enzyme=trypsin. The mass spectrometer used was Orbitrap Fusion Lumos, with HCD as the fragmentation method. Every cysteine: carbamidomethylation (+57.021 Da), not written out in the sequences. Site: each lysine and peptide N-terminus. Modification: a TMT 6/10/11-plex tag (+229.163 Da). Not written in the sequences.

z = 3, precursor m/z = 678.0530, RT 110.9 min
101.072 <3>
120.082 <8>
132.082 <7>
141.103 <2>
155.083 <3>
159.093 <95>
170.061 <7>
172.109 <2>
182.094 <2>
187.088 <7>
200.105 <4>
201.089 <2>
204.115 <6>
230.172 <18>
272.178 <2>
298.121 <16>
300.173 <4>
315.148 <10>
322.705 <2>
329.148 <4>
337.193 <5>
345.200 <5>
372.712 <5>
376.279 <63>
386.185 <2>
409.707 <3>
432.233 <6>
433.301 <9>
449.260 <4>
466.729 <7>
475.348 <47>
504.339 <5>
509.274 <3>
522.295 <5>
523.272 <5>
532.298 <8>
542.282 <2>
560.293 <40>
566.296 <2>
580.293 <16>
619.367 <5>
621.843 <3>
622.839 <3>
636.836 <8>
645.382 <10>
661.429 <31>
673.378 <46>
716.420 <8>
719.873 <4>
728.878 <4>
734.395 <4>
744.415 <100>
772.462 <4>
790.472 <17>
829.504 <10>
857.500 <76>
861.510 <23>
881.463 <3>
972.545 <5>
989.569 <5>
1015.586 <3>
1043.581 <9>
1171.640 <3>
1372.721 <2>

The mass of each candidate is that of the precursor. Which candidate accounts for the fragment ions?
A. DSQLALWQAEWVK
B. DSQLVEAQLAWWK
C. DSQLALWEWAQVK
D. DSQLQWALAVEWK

Select A (DSQLALWQAEWVK). Matched fragment ions of the b and y series: 14 for A, 5 for B, 10 for C and 8 for D.

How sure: 0.99
What each peak is: 744.415 b5 | 159.093 W immonium | 857.500 b6 | 376.279 y1 | 475.348 y2 | 673.378 b4 | 560.293 b3 | 661.429 y3 | 861.510 y5 | 230.172 tag ion | 790.472 y4 | 315.148 int WQ | 829.504 a6 | 645.382 a4 | 1043.581 b7 | 716.420 a5 | 532.298 a3 | 432.233 b2 | 345.200 b1 | 972.545 y6-NH3 | 989.569 y6 | 300.173 int LW | 329.148 int QAE | 772.462 y4-H2O | 200.105 int QA | 1015.586 a7 | 1171.640 b8 | 101.072 Q immonium | 386.185 int WQA | 172.109 int QA-CO | 272.178 int LW-CO | 542.282 b3-H2O | 322.705 y3-NH3++ | 201.089 int AE